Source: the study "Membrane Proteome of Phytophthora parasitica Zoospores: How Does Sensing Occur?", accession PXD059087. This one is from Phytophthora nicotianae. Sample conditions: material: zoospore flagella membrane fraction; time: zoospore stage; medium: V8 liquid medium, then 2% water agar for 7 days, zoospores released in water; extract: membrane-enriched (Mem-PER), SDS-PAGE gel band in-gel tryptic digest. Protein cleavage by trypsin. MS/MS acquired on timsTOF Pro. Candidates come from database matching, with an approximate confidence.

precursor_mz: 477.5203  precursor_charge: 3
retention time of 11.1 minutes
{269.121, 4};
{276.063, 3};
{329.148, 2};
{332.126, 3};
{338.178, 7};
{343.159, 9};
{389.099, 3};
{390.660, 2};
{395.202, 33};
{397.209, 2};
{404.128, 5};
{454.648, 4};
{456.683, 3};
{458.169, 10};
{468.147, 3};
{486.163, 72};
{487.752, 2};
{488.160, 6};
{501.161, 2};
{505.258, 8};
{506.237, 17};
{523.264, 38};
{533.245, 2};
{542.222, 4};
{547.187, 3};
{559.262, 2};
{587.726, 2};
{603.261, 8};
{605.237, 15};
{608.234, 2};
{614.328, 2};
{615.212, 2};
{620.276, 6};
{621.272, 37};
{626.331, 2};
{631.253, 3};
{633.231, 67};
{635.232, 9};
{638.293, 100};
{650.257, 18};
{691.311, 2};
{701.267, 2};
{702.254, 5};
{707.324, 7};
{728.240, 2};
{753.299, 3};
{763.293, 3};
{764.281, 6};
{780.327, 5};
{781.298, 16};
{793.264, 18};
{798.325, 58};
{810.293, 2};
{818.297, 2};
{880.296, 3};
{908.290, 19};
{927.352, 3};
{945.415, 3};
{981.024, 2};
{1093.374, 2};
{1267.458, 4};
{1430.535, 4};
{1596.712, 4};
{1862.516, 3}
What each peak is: 390.660 y6-H2O 2+, 395.202 y3, 404.128 int(C(cam)DQ), 454.648 b7 2+, 458.169 a4, 468.147 b4-H2O, 486.163 b4, 505.258 y4-H2O, 506.237 y4-NH3, 523.264 y4, 547.187 b9 2+, 605.237 a5, 615.212 b5-H2O, 620.276 y5-H2O, 621.272 y5-NH3, 633.231 b5, 638.293 y5, 781.298 y6-NH3, 793.264 b6, 798.325 y6, 880.296 a7, 908.290 b7, 1093.374 b9
Suggested sequence: HMGC(cam)FC(cam)DQGYR 99%
Mods: carbamidomethylation on C4 and carbamidomethylation on C6
Chemical formula: C58H83N19O18S3
Calculated monoisotopic mass: 1429.5326 Da
Precursor mass error: +4.5 ppm
Explained intensity: 77%
Cleavages seen: 6 of 10
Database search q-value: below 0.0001
From protein: Mitochondrial Carrier (MC) Family (AM587_10004664, W2LUN1)
Protein positions: 158-168
Species: Phytophthora nicotianae
Residues whose order the peaks leave open: H1-C4, Y10-R11